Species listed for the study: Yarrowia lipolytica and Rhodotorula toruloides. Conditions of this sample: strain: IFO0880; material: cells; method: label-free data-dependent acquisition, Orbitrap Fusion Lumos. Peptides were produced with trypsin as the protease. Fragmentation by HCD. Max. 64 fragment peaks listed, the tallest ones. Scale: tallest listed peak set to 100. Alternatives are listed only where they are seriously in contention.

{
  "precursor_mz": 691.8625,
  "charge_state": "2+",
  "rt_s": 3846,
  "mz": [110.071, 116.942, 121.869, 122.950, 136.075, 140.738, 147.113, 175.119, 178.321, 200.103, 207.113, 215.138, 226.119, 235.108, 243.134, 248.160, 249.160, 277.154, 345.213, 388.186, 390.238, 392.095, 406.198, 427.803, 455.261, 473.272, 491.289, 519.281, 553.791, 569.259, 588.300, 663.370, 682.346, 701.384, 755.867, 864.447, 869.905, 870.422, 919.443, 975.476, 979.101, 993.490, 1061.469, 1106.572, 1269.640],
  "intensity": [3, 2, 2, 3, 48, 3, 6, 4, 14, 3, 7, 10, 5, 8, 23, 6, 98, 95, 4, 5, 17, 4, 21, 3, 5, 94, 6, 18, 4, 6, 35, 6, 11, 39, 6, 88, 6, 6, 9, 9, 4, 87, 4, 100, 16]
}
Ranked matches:
1. LYLEYIDPQTK - 99%
Chemical formula: C65H99N13O20
Calculated mass: 1381.7129 Da
Mass error: -1.8 ppm
Backbone bonds with an ion: 9 of 10
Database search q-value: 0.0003
Order not shown by the fragments: P8-Q9
Peak labels:
y9	1106.57
a2	249.16
b2	277.15
y4	473.27
y7	864.45
y8	993.49
imm Y	136.08
y6	701.38
y5	588.30
internal-LE	243.13
internal-YLE	406.20
b4	519.28
b3	390.24
y10	1269.64
b5	682.35
internal-LE-CO	215.14
y8-H2O	975.48
a4	491.29
internal-YLEY	569.26
y2	248.16
y1	147.11
y4-H2O	455.26
internal-PQ	226.12
internal-YLE-H2O	388.19
y9++	553.79